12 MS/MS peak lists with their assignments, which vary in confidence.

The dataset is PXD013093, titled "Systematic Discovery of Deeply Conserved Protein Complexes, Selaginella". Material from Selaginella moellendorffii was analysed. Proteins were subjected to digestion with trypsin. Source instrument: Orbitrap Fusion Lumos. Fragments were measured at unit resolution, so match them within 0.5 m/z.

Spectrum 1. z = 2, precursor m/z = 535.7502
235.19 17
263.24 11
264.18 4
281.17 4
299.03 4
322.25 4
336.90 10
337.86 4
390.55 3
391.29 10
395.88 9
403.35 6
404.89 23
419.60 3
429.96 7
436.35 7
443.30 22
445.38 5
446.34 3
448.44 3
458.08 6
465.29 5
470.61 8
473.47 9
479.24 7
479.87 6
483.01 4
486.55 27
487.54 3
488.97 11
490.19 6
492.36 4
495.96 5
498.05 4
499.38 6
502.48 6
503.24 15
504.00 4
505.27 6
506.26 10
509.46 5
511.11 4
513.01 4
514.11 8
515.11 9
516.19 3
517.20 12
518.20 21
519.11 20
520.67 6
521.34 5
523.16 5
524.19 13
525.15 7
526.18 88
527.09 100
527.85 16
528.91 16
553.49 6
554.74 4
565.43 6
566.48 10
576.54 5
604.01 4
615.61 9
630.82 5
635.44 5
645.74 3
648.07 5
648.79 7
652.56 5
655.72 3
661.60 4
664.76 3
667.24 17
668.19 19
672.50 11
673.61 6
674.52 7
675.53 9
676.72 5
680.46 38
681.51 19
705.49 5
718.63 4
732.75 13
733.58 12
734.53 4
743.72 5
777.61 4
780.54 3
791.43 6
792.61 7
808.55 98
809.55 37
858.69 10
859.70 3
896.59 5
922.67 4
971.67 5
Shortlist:
  VYQDENFR [90%]
Peak annotations:
mz,ion
235.19,a2
263.24,b2
322.25,y2
391.29,b3
404.89,y6++
436.35,y3
486.55,y7++
506.26,b4
527.09,precursor-H2O++
565.43,y4
635.44,b5
680.46,y5
681.51,y5 iso1
808.55,y6
809.55,y6 iso1
896.59,b7

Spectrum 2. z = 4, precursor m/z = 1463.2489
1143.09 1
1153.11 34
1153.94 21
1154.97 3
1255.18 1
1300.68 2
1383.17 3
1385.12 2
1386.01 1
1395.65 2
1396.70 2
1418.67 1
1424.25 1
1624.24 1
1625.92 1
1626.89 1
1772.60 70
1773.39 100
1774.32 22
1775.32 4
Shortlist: unidentified

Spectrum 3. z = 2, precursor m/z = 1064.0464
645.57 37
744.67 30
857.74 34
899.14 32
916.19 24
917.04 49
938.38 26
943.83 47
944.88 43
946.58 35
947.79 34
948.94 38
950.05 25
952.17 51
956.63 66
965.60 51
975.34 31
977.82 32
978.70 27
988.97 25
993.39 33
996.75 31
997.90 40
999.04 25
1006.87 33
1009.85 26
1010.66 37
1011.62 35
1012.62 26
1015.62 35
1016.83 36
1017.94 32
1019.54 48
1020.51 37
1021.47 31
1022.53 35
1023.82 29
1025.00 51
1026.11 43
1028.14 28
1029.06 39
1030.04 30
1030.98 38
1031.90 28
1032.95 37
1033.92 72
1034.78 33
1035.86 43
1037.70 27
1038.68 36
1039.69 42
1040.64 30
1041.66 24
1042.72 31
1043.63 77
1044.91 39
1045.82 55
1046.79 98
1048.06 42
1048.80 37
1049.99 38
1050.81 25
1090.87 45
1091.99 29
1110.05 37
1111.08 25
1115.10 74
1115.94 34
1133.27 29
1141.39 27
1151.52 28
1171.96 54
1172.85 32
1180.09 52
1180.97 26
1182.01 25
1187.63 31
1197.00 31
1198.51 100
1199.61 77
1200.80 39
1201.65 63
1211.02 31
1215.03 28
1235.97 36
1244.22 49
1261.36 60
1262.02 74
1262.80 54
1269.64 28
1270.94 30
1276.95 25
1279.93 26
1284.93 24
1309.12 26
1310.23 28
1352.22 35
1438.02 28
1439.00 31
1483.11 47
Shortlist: no reliable match

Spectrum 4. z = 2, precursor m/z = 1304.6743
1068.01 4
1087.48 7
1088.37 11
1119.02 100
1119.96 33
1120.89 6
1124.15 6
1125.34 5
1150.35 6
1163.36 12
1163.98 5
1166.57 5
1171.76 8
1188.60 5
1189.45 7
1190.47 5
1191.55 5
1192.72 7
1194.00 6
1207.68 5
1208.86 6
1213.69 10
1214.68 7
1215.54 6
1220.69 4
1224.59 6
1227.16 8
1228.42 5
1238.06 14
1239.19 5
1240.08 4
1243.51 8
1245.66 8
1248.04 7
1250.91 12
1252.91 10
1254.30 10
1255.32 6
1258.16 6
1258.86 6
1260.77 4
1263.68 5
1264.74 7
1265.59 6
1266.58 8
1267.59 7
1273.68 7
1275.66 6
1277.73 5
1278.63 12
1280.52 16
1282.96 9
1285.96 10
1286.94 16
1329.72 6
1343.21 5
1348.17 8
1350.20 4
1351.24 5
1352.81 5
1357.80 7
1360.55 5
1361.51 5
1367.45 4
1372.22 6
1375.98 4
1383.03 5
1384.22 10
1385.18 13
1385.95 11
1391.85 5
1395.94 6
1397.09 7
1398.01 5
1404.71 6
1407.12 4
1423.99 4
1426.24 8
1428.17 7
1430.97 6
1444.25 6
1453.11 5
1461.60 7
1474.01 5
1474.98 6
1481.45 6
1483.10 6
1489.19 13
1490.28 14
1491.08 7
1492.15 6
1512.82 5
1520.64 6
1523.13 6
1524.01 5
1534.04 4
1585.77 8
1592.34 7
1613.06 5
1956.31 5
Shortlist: no reliable match

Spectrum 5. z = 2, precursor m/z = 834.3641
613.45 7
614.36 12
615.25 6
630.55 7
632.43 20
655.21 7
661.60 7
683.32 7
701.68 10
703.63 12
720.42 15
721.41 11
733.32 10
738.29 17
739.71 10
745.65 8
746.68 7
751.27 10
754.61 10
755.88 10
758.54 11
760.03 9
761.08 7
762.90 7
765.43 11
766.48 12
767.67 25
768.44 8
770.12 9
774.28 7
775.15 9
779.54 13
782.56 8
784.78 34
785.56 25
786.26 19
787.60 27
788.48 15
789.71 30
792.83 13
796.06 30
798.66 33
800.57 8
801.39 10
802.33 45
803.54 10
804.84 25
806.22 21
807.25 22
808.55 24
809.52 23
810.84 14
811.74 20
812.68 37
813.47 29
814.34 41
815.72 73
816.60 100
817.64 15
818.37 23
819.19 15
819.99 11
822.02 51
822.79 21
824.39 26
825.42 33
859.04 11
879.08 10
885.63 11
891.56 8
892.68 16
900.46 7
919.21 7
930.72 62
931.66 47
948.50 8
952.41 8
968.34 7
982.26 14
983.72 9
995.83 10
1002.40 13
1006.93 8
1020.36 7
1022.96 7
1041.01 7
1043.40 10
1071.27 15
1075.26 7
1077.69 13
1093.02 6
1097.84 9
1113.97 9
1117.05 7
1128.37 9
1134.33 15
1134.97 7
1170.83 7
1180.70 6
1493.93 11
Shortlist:
  ESSTEGM[+15.9949]PNGTGSELR [35%]
Peak annotations:
mz,ion
632.43,y12++
738.29,b7
825.42,precursor-H2O++
930.72,y9
931.66,y9 iso1
1077.69,y10
1134.33,y11

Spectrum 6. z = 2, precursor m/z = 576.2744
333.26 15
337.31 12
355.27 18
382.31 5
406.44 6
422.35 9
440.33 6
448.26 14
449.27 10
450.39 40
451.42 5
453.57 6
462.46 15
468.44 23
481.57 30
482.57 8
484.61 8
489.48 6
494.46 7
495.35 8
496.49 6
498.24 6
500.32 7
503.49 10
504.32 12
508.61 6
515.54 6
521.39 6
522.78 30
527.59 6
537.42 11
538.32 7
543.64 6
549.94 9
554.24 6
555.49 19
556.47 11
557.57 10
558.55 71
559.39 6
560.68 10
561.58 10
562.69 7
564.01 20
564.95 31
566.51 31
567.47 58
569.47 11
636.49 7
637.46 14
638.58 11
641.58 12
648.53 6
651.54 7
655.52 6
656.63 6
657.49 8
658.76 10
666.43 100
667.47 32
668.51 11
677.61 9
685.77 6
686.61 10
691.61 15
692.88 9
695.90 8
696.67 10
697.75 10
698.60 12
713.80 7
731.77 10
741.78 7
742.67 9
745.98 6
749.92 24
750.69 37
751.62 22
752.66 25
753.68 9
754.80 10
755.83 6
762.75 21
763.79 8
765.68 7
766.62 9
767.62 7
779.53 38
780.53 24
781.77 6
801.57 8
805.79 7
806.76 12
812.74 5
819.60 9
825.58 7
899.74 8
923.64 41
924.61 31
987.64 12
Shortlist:
  EVGSLSMDWK [60%]
Peak annotations:
mz,ion
333.26,y2
355.27,b4-H2O
448.26,y3
462.46,y8++
468.44,b5-H2O
555.49,b6-H2O
567.47,precursor-H2O++
666.43,y5
667.47,y5 iso1
779.53,y6
780.53,y6 iso1
801.57,b8-H2O
819.60,b8
923.64,y8

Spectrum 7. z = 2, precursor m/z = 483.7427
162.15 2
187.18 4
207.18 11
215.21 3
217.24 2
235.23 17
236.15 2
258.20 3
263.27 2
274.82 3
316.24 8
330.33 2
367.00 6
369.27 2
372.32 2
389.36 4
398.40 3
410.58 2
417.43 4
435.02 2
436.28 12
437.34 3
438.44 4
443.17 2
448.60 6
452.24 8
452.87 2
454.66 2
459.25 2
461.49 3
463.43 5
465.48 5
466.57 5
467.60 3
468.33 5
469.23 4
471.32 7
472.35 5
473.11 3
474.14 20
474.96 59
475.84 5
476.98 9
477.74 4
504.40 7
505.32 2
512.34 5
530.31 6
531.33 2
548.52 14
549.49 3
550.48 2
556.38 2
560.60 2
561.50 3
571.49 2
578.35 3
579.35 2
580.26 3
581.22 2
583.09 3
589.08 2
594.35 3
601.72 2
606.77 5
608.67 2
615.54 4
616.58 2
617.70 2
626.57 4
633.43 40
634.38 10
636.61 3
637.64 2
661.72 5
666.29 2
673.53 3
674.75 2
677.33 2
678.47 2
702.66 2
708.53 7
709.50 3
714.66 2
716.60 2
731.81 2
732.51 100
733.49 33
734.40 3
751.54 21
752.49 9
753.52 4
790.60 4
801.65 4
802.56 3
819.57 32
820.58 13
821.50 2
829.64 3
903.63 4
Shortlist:
  FSVEDLEK [95%]
Peak annotations:
mz,ion
207.18,a2
235.23,b2
316.24,b3-H2O
389.36,y3
463.43,b4
474.96,precursor-H2O++
504.40,y4
505.32,y4 iso1
578.35,b5
633.43,y5
634.38,y5 iso1
673.53,b6-H2O
732.51,y6
733.49,y6 iso1
819.57,y7

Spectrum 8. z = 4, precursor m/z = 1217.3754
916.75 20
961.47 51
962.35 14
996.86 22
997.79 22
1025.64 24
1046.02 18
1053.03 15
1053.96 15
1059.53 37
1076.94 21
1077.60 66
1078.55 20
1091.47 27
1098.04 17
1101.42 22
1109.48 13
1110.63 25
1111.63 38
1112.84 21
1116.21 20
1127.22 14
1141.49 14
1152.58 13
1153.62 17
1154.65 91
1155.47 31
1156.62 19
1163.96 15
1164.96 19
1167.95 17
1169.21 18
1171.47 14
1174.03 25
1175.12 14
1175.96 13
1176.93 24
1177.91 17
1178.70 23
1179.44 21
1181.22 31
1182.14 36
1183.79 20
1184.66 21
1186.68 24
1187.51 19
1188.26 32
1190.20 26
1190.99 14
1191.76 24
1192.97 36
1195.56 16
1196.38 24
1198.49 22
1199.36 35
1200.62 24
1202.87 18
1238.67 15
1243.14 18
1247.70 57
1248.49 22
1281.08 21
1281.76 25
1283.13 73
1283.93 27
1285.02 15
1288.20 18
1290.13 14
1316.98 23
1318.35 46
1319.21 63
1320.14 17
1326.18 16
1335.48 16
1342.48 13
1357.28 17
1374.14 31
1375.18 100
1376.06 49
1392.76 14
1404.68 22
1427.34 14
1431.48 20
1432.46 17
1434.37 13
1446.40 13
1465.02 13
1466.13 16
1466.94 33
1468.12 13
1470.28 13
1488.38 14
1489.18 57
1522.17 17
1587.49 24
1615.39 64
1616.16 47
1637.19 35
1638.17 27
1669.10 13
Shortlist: unidentified

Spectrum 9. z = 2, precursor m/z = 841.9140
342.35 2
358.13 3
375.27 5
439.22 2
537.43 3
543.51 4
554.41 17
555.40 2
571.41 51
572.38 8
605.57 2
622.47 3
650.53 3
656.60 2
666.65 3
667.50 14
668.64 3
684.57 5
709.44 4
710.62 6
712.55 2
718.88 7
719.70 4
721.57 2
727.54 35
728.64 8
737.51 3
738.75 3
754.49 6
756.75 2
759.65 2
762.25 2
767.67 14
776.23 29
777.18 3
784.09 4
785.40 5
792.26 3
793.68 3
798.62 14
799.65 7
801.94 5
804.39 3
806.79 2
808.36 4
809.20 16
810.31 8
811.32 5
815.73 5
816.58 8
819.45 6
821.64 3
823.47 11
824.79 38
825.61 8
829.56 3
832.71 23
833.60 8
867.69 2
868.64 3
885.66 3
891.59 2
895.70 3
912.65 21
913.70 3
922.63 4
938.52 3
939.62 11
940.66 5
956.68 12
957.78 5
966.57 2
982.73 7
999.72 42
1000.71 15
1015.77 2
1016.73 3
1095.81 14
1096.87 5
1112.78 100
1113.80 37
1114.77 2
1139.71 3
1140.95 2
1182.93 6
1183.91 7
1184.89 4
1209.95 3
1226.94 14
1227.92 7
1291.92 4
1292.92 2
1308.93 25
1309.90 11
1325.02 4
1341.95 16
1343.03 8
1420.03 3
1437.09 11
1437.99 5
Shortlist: not identified

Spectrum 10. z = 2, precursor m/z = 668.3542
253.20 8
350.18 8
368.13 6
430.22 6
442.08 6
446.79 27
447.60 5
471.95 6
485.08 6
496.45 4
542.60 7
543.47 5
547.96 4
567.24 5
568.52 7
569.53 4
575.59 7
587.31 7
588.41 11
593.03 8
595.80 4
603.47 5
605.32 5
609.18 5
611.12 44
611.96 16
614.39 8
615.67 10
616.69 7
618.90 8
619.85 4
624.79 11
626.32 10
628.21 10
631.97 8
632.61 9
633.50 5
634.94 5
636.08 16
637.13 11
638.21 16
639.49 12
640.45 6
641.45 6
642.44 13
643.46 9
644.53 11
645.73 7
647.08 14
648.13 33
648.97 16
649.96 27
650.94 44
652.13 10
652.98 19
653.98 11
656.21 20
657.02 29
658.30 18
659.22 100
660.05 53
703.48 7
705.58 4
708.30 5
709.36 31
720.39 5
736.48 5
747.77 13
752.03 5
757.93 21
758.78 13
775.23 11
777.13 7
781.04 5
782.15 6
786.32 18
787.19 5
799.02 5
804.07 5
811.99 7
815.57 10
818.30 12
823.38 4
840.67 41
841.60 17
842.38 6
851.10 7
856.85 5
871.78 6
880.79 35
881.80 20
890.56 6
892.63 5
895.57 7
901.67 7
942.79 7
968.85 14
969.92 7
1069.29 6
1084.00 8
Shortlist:
  DHDKPVQEVIR [40%]
Peak annotations:
mz,ion
253.20,b2
350.18,b3-H2O
368.13,b3
611.12,y10++
626.32,y5-H2O
644.53,y5
659.22,precursor-H2O++
840.67,y7
841.60,y7 iso1

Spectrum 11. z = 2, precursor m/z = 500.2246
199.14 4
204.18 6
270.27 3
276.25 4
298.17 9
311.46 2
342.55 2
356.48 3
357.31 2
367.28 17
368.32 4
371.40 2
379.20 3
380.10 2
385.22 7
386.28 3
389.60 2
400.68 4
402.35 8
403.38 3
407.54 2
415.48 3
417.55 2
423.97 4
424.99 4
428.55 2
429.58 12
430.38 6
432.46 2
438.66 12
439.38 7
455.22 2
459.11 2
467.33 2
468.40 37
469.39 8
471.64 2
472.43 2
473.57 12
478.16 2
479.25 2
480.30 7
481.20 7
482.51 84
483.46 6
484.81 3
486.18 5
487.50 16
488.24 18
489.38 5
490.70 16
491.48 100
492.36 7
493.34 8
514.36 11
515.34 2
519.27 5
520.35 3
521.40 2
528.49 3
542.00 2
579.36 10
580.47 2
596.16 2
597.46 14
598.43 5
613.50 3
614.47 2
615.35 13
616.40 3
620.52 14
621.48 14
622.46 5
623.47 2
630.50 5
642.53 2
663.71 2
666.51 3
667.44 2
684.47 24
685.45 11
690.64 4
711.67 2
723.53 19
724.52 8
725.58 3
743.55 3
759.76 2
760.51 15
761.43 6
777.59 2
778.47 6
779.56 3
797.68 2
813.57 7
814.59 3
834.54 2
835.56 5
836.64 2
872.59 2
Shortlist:
  EWSETYGK [85%]
Peak annotations:
mz,ion
204.18,y2
298.17,b2-H2O
367.28,y3
368.32,y3 iso1
385.22,b3-H2O
468.40,y4
469.39,y4 iso1
491.48,precursor-H2O++
514.36,b4-H2O
515.34,b4-H2O iso1
579.36,y5-H2O
597.46,y5
598.43,y5 iso1
615.35,b5-H2O
616.40,b5-H2O iso1
666.51,y6-H2O
684.47,y6
685.45,y6 iso1
778.47,b6-H2O
779.56,b6-H2O iso1

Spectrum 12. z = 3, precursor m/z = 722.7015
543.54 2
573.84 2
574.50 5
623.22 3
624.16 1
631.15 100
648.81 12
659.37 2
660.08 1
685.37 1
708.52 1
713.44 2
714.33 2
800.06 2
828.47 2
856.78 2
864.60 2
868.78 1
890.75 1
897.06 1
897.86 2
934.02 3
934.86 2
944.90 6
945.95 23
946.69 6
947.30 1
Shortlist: not identified